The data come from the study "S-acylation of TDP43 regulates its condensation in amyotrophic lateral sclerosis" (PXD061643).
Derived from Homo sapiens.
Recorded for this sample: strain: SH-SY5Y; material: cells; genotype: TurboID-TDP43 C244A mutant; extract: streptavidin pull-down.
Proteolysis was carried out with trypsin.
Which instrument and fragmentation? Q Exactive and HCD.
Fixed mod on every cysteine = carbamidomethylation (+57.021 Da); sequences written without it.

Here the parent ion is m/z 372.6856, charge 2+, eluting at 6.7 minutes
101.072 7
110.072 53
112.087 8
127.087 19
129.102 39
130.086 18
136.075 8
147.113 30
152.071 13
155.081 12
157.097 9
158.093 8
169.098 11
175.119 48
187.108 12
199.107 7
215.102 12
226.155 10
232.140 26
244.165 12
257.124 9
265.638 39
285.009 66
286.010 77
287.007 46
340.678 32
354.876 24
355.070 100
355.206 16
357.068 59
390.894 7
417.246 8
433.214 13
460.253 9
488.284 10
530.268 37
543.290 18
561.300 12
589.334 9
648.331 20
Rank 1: VDPNGSR (0.85)
PTMs: none
Theoretical neutral mass: 743.3562 Da
Matched intensity: 19%
Bonds covered: 3 of 6
Observed mass: 743.357 Da
Fragment annotation: 112.09: Imm-R-NH3, 158.09: y1-NH3, 175.12: y1, 187.11: a2, 215.10: b2, 257.12: y5-NH3++, 265.64: y5++, 433.21: y4, 530.27: y5